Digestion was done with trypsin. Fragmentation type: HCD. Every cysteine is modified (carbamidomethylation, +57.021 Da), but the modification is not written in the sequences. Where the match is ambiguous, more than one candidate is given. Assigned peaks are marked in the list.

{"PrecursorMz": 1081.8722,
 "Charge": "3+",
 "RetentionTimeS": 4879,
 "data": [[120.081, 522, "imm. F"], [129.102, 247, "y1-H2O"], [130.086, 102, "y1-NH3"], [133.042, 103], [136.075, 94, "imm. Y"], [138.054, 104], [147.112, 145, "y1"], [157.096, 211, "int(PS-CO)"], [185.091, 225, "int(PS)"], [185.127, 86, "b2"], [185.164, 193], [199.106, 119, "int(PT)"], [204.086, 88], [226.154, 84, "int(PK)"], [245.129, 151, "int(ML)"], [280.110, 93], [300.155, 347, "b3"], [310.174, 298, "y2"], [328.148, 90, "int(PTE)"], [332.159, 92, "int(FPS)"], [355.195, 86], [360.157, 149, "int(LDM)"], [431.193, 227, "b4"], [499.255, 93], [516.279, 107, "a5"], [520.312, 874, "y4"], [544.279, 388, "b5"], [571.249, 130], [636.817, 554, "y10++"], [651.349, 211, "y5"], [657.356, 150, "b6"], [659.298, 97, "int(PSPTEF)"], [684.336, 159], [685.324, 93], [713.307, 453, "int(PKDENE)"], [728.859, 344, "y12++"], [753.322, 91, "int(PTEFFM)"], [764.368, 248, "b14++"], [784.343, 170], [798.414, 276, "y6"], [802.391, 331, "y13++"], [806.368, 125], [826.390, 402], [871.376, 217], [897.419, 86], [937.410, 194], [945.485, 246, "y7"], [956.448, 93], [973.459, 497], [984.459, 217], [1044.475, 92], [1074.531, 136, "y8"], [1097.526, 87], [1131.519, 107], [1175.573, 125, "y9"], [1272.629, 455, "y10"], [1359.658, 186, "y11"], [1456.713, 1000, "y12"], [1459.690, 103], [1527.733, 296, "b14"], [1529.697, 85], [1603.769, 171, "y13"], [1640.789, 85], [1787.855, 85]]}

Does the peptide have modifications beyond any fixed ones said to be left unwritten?
Nope.

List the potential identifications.
  ALDMLLSAPKDENEIFPSPTEFFMPIYK: 0.99

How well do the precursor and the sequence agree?
That is an error of +0.9 ppm, since the calculated m/z is 1081.8713.

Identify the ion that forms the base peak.
Peak at m/z 1456.713, assigned y12: the last 12 residues (PSPTEFFMPIYK), charge 1+.

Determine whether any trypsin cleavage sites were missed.
1 missed, following K10.

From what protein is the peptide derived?
Spermatogenesis-associated protein 7 (SPATA7, Q9P0W8), residues 470 to 497.